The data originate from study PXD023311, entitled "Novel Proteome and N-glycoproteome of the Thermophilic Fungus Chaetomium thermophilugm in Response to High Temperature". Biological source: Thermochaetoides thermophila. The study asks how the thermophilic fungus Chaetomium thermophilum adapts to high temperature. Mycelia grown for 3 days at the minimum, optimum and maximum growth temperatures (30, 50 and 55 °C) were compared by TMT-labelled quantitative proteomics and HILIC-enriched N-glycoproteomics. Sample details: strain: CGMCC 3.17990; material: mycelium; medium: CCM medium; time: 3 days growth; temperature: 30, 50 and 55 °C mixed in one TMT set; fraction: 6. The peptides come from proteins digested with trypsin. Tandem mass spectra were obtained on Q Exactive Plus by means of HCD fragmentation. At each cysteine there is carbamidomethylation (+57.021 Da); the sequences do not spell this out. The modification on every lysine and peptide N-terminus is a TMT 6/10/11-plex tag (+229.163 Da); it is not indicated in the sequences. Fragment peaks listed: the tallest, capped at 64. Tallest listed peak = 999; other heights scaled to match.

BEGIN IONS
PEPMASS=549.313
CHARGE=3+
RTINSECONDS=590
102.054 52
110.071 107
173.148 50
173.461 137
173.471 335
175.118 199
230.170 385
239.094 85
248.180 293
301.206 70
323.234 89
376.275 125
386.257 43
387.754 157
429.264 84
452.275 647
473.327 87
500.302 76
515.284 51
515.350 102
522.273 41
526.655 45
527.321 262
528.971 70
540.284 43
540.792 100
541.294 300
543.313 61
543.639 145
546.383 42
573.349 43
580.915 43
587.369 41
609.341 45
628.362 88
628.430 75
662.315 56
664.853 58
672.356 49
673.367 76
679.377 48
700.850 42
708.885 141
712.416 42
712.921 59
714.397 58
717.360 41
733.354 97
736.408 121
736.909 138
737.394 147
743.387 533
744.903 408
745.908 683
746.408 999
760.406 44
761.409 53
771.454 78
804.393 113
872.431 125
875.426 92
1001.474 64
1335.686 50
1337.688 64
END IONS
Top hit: AQAQDEELKR
Reliability: 0.99
Modifications: only the fixed ones
Elemental formula: C64[13C]8H122N18[15N]2O23
Backbone bonds with an ion: 8 of 9
Species: Chaetomium thermophilum
Precursor neutral mass: 1644.917 Da
Order taken from the database: L8-K9
Matched peaks: 175.12 (y1), 323.23 (y3++), 387.75 (y4++), 452.28 (y5++), 609.34 (y8++), 673.37 (y9++), 301.21 (b1), 429.26 (b2), 500.30 (b3), 628.36 (b4), 743.39 (b5), 872.43 (b6), 1001.47 (b7), 736.41 (b9++), 515.35 (y2-NH3), 628.43 (y3-NH3), 664.85 (y9-NH3++), 543.31 (p-H2O+++), 543.64 (p-NH3+++), 102.05 (imm. E), 230.17 (whole tag), 736.91 (b9++ 13C)